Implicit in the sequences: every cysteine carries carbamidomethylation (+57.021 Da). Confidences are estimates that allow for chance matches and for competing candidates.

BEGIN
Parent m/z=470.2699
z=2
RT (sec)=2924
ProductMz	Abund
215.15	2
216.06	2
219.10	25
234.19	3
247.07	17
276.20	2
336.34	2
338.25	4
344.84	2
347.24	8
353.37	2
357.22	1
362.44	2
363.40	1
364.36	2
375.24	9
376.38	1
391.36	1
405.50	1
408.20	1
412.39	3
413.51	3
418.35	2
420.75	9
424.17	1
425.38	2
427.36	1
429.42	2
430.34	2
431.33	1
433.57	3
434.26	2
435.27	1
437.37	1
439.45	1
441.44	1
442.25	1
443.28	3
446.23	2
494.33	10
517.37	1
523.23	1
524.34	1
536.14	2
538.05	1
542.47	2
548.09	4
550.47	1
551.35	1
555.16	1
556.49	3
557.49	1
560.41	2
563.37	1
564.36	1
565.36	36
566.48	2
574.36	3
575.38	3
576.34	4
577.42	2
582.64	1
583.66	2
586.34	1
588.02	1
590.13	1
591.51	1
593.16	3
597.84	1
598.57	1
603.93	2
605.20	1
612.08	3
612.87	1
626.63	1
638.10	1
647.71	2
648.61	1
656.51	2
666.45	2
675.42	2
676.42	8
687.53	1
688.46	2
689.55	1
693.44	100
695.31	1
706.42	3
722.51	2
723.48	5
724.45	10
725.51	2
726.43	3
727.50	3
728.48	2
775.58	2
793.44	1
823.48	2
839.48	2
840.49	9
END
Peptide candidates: {"VFQAFLSK": 0.99}
Modified residues: none | Chemical formula: C46H70N10O11 | Error: +2.9 ppm | Share of listed intensity explained: 60% | Cleavages seen: 5 of 7 | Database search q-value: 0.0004 | Precursor neutral mass: 938.525 Da
Interpreted peaks:
693.44  y6
565.36  y5
219.10  a2
247.07  b2
494.33  y4
420.75  y7++
375.24  b3
840.49  y7
676.42  y6-NH3
576.34  b5-NH3
706.42  b6
234.19  y2
675.42  y6-H2O
577.42  b5-NH3 M+1
688.46  b6-H2O
566.48  y5 M+1
376.38  b3 M+1
689.55  b6-H2O M+1

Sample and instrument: The study covers Mus musculus and Rattus norvegicus. Proteins were subjected to digestion with trypsin. Note that fragmentation was by CID. Expect fragment mass errors of up to 0.5 m/z.